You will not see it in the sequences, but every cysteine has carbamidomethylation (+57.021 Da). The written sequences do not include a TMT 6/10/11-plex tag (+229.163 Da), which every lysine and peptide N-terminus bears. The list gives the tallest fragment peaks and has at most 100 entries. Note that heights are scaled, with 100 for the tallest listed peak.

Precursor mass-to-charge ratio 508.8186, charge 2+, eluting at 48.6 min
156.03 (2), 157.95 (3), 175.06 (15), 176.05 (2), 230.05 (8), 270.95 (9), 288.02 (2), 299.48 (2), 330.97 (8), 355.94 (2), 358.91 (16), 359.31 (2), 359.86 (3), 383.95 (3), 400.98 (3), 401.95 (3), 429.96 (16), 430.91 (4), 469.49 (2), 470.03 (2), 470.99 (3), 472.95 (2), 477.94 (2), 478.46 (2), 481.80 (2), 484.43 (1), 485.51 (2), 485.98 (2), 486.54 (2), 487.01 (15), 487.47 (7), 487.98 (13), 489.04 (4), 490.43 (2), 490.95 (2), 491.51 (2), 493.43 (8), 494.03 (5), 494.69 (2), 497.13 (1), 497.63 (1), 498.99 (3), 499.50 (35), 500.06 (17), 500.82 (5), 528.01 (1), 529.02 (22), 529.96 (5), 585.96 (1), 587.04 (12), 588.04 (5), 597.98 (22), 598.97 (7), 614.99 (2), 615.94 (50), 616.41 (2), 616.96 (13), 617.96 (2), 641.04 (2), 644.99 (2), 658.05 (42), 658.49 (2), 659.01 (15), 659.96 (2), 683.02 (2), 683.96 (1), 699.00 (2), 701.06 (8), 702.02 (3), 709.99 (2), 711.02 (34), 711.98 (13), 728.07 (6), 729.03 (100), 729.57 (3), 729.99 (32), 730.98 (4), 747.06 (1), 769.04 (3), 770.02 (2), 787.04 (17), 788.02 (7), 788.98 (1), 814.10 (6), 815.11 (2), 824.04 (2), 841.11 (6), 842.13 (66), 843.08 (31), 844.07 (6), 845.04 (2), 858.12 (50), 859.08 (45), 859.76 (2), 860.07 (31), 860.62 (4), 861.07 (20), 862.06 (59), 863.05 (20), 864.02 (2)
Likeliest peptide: EAVSLLR (prob. 0.60); or ELGSLIR (prob. 0.35)
More than one peptide fits the precursor and some of the fragments.
Neutral mass: 1015.623 Da
Fragment assignments, assuming the first:
175.06,y1
288.02,y2
400.98,y3
587.04,y5
658.05,y6
358.91,b1
429.96,b2
529.02,b3
615.94,b4
729.03,b5
842.13,b6
270.95,y2-NH3
383.95,y3-NH3
470.99,y4-NH3
597.98,b4-H2O
711.02,b5-H2O
330.97,a1
499.50,parent-H2O²⁺
430.91,b2 M+1
529.96,b3 M+1
598.97,b4-H2O M+1
711.98,b5-H2O M+1
843.08,b6 M+1

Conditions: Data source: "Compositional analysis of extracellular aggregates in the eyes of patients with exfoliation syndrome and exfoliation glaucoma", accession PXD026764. In terms of species, the sample is from Homo sapiens. Sample conditions: material: lens capsule; fraction: 23% acetonitrile elution step. Proteolytic enzyme: trypsin. MS/MS on Orbitrap Fusion, fragmentation by CID. Fragments were measured at unit resolution, so match them within 0.5 m/z.